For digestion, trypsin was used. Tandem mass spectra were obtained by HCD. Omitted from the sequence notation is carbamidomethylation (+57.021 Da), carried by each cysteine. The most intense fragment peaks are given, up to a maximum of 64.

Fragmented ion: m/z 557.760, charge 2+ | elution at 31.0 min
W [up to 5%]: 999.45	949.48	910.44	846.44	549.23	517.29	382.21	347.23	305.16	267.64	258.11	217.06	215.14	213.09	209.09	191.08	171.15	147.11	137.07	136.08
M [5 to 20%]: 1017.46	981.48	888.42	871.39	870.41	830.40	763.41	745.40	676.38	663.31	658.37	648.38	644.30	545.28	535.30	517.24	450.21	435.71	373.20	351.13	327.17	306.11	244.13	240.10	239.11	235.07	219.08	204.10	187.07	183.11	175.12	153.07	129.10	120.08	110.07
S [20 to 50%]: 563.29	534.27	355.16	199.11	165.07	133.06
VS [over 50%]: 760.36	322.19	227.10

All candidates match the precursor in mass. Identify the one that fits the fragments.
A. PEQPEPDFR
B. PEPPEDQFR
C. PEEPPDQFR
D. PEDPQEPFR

It's A: PEQPEPDFR. Matched b and y fragment ions: 10 for A, 5 for B, 5 for C and 5 for D.

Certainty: 0.99
Matched peaks: [(120.08, "imm(F)"), (175.12, "y1"), (199.11, "a2"), (209.09, "b2-H2O"), (213.09, "int PD"), (227.10, "b2"), (240.10, "int EQ-H2O"), (258.11, "int EQ"), (267.64, "y4^2+"), (305.16, "y2-NH3"), (322.19, "y2"), (327.17, "a3"), (355.16, "b3"), (435.71, "y7-H2O^2+"), (517.24, "y4-NH3"), (534.27, "y4"), (663.31, "y5"), (760.36, "y6"), (870.41, "y7-H2O"), (871.39, "y7-NH3"), (888.42, "y7"), (999.45, "y8-H2O"), (1017.46, "y8")]